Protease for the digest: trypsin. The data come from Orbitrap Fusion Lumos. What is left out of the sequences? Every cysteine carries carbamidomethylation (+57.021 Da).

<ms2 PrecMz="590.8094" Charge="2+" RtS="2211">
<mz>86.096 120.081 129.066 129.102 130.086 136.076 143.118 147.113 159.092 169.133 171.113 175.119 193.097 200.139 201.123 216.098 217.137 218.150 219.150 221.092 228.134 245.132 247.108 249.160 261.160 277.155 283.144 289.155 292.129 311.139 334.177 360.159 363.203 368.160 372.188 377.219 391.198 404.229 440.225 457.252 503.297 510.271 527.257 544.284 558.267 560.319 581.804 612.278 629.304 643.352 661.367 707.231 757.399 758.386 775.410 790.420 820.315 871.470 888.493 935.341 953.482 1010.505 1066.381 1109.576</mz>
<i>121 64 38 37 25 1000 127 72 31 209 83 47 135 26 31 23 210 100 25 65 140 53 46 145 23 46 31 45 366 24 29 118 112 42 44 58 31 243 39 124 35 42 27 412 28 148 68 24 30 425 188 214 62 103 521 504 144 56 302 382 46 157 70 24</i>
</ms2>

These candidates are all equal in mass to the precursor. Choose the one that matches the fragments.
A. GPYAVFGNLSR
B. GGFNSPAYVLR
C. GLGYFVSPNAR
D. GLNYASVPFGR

Choice C, GLGYFVSPNAR.

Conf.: 0.99
Identified fragments: [(86.096, "imm(L/I)"), (120.081, "imm(F)"), (136.076, "imm(Y)"), (143.118, "a2"), (171.113, "b2"), (175.119, "y1"), (193.097, "internal GY-CO"), (200.139, "a3"), (221.092, "internal GY"), (228.134, "b3"), (283.144, "internal YF-CO"), (311.139, "internal YF"), (334.177, "internal LGY"), (363.203, "a4"), (368.160, "internal GYF"), (391.198, "b4"), (440.225, "y4-NH3"), (457.252, "y4"), (527.257, "y5-NH3"), (544.284, "y5"), (581.804, "p-H2O 2+"), (643.352, "y6"), (790.420, "y7"), (953.482, "y8"), (1010.505, "y9")]
Likely interfering peptide: AGYLNTGVWAK, 2+, precursor 590.31. Ions: b2 129.066, y1 147.113, y2 218.150, b3 292.129, y3 404.229, y4 503.297, y5 560.319, y6 661.367, y7 775.410, y8 888.493